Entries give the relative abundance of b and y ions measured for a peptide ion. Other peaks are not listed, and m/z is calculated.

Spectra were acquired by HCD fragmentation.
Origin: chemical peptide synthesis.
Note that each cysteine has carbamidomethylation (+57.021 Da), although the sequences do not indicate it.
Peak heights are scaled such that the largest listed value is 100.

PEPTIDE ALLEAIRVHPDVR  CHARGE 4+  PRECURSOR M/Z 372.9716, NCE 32
274.187  100 <y2+>
596.333  34 <y10++>
531.812  20 <y9++>
175.119  17 <y1+>
243.637  13 <y4++>
486.267  13 <y4+>
389.214  9 <y3+>
185.128  8 <b2+>
623.326  4 <y5+>
652.875  4 <y11++>
722.394  4 <y6+>
496.293  3 <y8++>
354.877  2 <y9+++>
435.586  2 <y11+++>
331.198  1 <y8+++>

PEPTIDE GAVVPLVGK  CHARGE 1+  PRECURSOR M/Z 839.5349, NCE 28
513.340  100 <y5+>
228.134  21 <b3+>
636.408  21 <b7+>
537.340  17 <b6+>
327.203  11 <b4+>
303.203  10 <y3+>
612.408  8 <y6+>
693.429  3 <b8+>
204.134  2 <y2+>
424.255  2 <b5+>
711.476  2 <y7+>

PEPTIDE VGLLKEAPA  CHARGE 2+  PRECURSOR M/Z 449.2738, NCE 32
187.108  100 <y2+>
711.440  36 <b7+>
515.282  33 <y5+>
628.366  27 <y6+>
157.097  21 <b2+>
270.181  21 <b3+>
798.472  21 <y8+>
258.145  12 <y3+>
640.403  10 <b6+>
371.229  7 <y7++>
741.451  6 <y7+>
383.265  3 <b4+>
387.187  2 <y4+>
511.360  2 <b5+>

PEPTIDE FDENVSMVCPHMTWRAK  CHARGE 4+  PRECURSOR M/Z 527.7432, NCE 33
513.769  100 <y8++>
465.242  80 <y7++>
1026.530  80 <y8+>
593.784  73 <y9++>
643.318  69 <y10++>
506.188  56 <b4+>
708.839  51 <y11++>
752.354  50 <y12++>
792.419  50 <y6+>
263.103  43 <b2+>
661.378  40 <y5+>
147.113  37 <y1+>
221.131  37 <y5+++>
605.257  24 <b5+>
392.145  21 <b3+>
929.477  20 <y7+>
560.330  11 <y4+>
1186.561  11 <y9+>
374.251  4 <y3+>
692.289  4 <b6+>
396.713  3 <y6++>